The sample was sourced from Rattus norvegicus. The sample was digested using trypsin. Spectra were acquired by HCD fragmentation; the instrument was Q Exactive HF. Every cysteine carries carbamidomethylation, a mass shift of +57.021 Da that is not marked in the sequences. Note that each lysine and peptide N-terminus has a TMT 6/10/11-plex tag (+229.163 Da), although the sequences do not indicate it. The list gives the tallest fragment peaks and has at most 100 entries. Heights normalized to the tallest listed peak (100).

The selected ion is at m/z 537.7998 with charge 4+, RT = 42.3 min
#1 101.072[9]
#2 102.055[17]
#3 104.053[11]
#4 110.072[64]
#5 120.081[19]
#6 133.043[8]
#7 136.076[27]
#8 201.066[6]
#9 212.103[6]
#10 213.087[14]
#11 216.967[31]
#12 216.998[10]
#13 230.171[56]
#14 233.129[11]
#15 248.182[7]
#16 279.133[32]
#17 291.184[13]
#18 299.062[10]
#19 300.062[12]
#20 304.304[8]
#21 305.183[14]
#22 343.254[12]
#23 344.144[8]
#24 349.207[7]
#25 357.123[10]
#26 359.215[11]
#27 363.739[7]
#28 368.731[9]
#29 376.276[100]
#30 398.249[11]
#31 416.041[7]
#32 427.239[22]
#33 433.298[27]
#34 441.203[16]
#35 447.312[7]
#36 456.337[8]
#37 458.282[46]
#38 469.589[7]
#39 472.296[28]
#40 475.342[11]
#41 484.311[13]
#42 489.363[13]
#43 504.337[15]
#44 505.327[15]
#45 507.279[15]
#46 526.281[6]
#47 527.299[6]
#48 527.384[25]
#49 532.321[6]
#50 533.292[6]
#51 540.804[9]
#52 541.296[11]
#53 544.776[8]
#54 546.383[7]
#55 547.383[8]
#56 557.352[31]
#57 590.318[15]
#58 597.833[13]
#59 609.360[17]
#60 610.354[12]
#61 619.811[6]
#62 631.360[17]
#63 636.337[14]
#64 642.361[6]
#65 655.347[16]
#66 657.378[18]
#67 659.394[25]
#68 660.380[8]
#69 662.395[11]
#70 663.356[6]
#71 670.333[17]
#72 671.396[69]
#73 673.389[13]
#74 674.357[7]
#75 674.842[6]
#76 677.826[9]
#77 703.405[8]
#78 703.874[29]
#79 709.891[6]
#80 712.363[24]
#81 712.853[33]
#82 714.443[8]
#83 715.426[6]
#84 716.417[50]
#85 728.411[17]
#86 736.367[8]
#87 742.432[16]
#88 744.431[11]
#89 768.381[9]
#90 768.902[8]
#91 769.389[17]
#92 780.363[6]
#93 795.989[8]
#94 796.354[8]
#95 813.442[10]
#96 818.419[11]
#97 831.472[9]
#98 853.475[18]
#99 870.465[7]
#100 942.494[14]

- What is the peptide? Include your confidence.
  LDVNAPDIDIHGPEGK
Chance of being right: 99%

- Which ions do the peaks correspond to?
  y1 (376.276) | y2 (433.298) | y4 (659.394) | y5 (716.417) | y6 (853.475) | y6^2+ (427.239) | y8^2+ (541.296) | y9^2+ (597.833) | y10^2+ (655.347) | y11^2+ (703.874) | y11^3+ (469.589) | b1 (343.254) | b2 (458.282) | b3 (557.352) | b4 (671.396) | b5 (742.432) | y4-17 (642.361) | parent-18^4+ (533.292) | internal DID (344.144) | imm E (102.055) | imm H (110.072) | tag ion (230.171)

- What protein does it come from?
  AHNAK nucleoprotein (Ahnak, A0ABK0LFP9), residues 2695 to 2710; the same sequence is also encoded elsewhere (other genes: 1).

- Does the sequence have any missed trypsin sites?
  The peptide contains none.

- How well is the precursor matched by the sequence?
  The calculated m/z is 537.7980, so the error is +3.4 ppm.

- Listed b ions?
  b1, b2, b3, b4 and b5.